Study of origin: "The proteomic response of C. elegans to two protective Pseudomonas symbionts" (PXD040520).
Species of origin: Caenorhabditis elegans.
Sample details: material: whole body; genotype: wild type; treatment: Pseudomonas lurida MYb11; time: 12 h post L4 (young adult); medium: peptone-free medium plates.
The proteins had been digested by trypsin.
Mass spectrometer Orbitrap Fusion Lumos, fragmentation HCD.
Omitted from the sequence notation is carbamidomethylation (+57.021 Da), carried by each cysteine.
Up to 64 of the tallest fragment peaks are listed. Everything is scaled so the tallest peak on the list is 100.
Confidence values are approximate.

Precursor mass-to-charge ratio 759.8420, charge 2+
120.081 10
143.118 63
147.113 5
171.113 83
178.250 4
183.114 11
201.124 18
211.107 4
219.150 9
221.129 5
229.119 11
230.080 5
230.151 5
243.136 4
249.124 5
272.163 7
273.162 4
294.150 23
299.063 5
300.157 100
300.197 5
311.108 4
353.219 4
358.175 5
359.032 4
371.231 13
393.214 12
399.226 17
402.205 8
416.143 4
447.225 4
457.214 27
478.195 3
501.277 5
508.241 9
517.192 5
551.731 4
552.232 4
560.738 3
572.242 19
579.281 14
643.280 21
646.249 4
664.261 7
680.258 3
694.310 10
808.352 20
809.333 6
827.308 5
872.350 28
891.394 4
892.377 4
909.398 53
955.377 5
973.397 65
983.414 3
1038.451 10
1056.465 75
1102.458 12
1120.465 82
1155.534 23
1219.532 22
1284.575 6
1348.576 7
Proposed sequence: GLEVFTNDADYM(ox)K - near certain, 99%
PTMs: oxidation on M12; Formula: C66H99N15O24S; Matched intensity: 88%; Bond coverage: 10 of 12; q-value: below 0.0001; Protein match: Glutamate dehydrogenase (gdh-1, Q23621); Taxon: Caenorhabditis elegans
Fragment annotation: 120.08 immonium F | 143.12 a2 | 147.11 y1 | 171.11 b2 | 201.12 int(EV-CO) | 211.11 int(EV-H2O) | 221.13 int(FT-CO) | 229.12 int(EV) | 230.08 int(ND) | 230.15 y2-CH4SO | 243.14 int(LE) | 249.12 int(FT) | 272.16 a3 | 294.15 y2 | 300.16 b3 | 311.11 int(YM(ox)) | 371.23 a4 | 393.21 y3-CH4SO | 399.23 b4 | 416.14 int(NDAD) | 457.21 y3 | 478.20 y8-H2O²⁺ | 508.24 y4-CH4SO | 551.73 y9-H2O²⁺ | 552.23 y9-H2O²⁺ iso1 | 560.74 y9²⁺ | 572.24 y4 | 579.28 y5-CH4SO | 643.28 y5 | 694.31 y6-CH4SO | 808.35 y7-CH4SO | 872.35 y7 | 909.40 y8-CH4SO | 973.40 y8 | 1056.47 y9-CH4SO | 1102.46 y9-H2O | 1120.47 y9 | 1155.53 y10-CH4SO | 1219.53 y10 | 1284.58 y11-CH4SO | 1348.58 y11